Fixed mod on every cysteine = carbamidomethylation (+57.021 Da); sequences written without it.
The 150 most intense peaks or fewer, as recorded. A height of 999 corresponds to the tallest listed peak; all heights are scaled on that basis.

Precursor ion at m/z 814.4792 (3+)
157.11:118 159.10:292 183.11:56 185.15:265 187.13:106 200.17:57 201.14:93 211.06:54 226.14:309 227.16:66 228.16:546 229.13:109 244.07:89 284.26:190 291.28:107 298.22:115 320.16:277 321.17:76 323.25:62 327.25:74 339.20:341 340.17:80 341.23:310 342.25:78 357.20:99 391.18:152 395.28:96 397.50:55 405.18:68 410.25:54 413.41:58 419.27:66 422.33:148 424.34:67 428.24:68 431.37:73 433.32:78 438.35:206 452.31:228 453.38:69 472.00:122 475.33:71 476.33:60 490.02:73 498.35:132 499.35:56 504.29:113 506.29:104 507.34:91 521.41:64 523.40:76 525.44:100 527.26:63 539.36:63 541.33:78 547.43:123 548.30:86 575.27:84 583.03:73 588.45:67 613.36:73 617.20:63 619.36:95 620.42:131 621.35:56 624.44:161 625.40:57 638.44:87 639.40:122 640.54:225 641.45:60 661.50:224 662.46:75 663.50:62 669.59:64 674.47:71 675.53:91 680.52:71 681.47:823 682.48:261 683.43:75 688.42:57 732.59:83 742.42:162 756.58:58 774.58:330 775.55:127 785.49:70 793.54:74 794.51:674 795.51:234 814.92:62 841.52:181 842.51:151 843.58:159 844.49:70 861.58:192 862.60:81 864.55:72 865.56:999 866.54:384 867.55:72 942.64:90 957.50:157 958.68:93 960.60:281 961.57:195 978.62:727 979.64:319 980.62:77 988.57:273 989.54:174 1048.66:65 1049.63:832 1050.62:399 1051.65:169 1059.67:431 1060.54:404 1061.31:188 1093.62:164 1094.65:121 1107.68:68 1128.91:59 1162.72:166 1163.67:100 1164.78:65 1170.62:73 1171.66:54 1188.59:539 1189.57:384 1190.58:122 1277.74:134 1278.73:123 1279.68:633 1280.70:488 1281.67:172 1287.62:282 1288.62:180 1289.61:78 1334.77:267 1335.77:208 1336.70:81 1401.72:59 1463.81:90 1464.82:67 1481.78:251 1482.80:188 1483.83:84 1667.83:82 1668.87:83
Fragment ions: y8 = 865.56, y10 = 1049.63, y6 = 681.47, y9 = 978.62, y7 = 794.51, b12 = 1279.68, b12 M+1 = 1280.70, y10 M+1 = 1050.62, y8 M+1 = 866.54, b7 = 774.58, y9 M+1 = 979.64, y6^2 = 341.23, a2 = 159.10, b9 = 960.60, y13 = 1334.77, y6 M+1 = 682.48, y14 = 1481.78, y7 M+1 = 795.51, b12^2 = 640.54, b6 = 661.50, y13 M+1 = 1335.77, y3 = 438.35, b8 = 861.58, y4^2 = 284.26, y14 M+1 = 1482.80, y11 = 1162.72, y5 = 624.44, b8-H2O = 843.58, y12 = 1277.74, b7 M+1 = 775.55, y12 M+1 = 1278.73, y12^2 = 639.40, y2 = 291.28, b2 = 187.13, y11 M+1 = 1163.67, y10^2 = 525.44, b14 or y14-H2O = 1463.81, b9-H2O = 942.64, y16 M+1 = 1668.87, b14^2 or y14-H2O^2 = 732.59, y16 = 1667.83, b8 M+1 = 862.60, y8^2 = 433.32, b6 M+1 = 662.46, b11^2 = 583.03, b8^2 = 431.37, b10 = 1107.68, b3 = 323.25, b7-H2O = 756.58, y5 M+1 = 625.40
Sequence: SVK(+8.01)PQILSVFGDIALAIGGEFK(+8.01)K(+8.01) (confidence 99%)
Modifications: a heavy SILAC label on K3, a heavy SILAC label on K22 and a heavy SILAC label on K23 | Molecular formula: C95[13C]18H185N21[15N]6O31 | Calculated monoisotopic mass: 2440.4156 Da | Matched intensity: 50% | Backbone bonds with an ion: 18 of 22 | Species: Homo sapiens | Measured neutral mass: 2440.416 Da | Order not fixed by the main ion series: S1-V2, P4-I6

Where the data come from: This one is from Homo sapiens. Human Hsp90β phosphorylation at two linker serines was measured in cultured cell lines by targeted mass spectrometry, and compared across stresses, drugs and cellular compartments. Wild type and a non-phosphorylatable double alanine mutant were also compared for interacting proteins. These spectra were measured on Orbitrap Fusion. Fragments were measured at unit resolution, so match them within 0.5 m/z.